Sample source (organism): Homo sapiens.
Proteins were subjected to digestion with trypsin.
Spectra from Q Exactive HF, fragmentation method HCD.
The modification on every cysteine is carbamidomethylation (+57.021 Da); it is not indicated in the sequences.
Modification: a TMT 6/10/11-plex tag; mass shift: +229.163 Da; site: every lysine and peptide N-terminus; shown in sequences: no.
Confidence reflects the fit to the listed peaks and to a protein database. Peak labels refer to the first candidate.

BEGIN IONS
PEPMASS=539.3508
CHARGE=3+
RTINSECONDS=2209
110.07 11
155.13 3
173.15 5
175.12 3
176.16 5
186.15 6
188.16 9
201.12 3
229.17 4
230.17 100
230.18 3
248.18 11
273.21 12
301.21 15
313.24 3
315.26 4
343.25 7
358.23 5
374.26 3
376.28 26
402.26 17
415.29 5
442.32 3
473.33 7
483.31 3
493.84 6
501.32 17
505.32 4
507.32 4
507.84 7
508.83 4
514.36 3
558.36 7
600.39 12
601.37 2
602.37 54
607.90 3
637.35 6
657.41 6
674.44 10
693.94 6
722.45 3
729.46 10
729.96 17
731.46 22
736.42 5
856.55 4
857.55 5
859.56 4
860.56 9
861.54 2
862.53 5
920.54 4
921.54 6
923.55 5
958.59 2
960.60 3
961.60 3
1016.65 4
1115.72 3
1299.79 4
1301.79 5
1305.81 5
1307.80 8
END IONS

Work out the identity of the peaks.
376.28: y1 +K | 505.32: y2 +E | 602.37: y3 +P | 1016.65: y5 +GK | 508.83: y5(2+) | 1115.72: y6 +V | 558.36: y6(2+) | 607.90: y7(2+) +V | 301.21: b1 +A | 402.26: b2 +T | 501.32: b3 +V | 600.39: b4 +V | 657.41: b5 +G | 507.84: b6(2+) +K | 483.31: b3-H2O | 273.21: a1 | 374.26: a2 | 473.33: a3 | 514.36: internal VGK | 230.17: intact tag

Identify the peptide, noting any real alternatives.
{"ATVVGKPEK": "99%"}

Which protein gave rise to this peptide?
Haloacid dehalogenase-like hydrolase domain-containing protein 2 (HDHD2, Q9H0R4), residues 174 to 182.

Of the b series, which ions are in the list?
b1, b2, b3, b4, b5 and b6.

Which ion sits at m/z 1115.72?
Ion y6 is the peak at m/z 1115.72: the last 6 residues (VGKPEK), charge 1+.